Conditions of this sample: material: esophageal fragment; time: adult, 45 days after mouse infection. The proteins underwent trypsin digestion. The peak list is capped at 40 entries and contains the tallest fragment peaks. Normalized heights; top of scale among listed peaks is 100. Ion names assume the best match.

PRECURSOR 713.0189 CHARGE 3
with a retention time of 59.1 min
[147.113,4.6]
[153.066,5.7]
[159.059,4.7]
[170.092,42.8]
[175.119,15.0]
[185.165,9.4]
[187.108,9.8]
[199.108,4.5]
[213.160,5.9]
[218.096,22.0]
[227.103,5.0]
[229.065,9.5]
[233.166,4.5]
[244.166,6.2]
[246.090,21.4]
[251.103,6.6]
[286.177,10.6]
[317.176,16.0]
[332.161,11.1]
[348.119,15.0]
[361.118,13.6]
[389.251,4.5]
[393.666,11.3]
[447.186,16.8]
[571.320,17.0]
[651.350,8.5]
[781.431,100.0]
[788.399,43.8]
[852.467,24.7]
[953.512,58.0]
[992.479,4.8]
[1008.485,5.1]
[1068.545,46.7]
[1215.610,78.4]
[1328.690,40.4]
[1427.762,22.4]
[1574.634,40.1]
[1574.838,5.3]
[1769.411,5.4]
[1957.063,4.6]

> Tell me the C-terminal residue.
It is arginine (R).

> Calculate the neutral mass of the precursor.
With 1.00728 as the proton mass, (m/z − 1.00728) × 3 = 2136.035 Da.

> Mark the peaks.
175.119 is y1+, 185.165 is int(VI-CO), 187.108 is int(SV), 199.108 is int(PT), 213.160 is int(VI), 218.096 is a2+, 229.065 is b2-NH3+, 246.090 is b2+, 251.103 is int(YS), 286.177 is int(SVV), 361.118 is b3+, 389.251 is y3+, 781.431 is y7+, 852.467 is y8+, 953.512 is y9+, 1068.545 is y10+, 1215.610 is y11+, 1328.690 is y12+, 1427.762 is y13+

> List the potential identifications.
NMDYSVVIFDTAPTGHTLR - 0.99

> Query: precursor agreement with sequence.
The expected m/z is 713.0176, making the error +1.8 ppm.

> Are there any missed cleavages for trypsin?
Zero.

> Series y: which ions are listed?
y1, y3, y7, y8, y9, y10, y11, y12 and y13.

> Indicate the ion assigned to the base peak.
Ion y7+ is the peak at m/z 781.431: the last 7 residues (PTGHTLR), charge 1+.